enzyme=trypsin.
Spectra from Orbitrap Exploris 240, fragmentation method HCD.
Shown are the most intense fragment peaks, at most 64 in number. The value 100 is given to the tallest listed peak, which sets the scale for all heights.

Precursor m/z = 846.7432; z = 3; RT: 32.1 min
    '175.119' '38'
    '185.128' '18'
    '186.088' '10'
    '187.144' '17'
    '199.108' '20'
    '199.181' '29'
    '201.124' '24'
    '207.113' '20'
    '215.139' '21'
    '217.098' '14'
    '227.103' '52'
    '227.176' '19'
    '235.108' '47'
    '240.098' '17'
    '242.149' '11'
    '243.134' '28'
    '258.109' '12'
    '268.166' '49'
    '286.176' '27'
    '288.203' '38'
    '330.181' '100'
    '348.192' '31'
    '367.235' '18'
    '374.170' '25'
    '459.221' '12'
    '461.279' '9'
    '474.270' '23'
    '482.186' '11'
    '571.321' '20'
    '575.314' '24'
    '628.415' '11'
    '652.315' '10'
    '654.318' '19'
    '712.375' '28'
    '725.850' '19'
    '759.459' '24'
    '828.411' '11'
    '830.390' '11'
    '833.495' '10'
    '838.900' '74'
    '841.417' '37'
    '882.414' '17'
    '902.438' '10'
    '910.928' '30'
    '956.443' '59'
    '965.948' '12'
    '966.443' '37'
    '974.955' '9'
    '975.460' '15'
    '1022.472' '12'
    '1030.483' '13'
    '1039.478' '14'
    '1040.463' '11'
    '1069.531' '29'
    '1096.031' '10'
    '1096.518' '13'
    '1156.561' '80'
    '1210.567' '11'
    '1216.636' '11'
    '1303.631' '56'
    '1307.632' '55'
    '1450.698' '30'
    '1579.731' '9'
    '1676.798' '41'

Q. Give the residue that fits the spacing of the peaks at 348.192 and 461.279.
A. A difference of 113.087 is observed; it matches leucine or isoleucine (L/I), residue mass 113.084.

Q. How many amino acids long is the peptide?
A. A total of 22 residues.

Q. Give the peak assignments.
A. 175.119: y1, 186.088: internal QG, 199.108: internal PE-CO, 199.181: internal IL-CO, 201.124: internal SI, 207.113: a2, 215.139: internal LE-CO, 217.098: b2-H2O, 227.103: internal PE, 227.176: internal IL, 235.108: b2, 240.098: internal EQ-H2O, 243.134: internal LE, 258.109: internal EQ, 288.203: y2, 330.181: b3-H2O, 348.192: b3, 374.170: internal PEF, 461.279: b4, 474.270: y4, 575.314: y5, 652.315: y11 2+, 712.375: y6, 725.850: y12 2+, 830.390: y14-NH3 2+, 838.900: y14 2+, 841.417: y7, 882.414: y15 2+, 910.928: y16 2+, 956.443: y8, 965.948: y17-H2O 2+, 966.443: y17-NH3 2+, 974.955: y17 2+, 975.460: y17 2+ M+1, 1030.483: y18-H2O 2+, 1039.478: y18 2+, 1069.531: y9, 1096.031: y19 2+, 1156.561: y10, 1303.631: y11, 1450.698: y12, 1579.731: y13, 1676.798: y14

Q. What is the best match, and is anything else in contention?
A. FSILEQGSPEFFSIDEHTGEIR, probability 99%

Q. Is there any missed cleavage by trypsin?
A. None.

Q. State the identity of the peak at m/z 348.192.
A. It is b3 at m/z 348.192: the first 3 residues (FSI), charge 1+.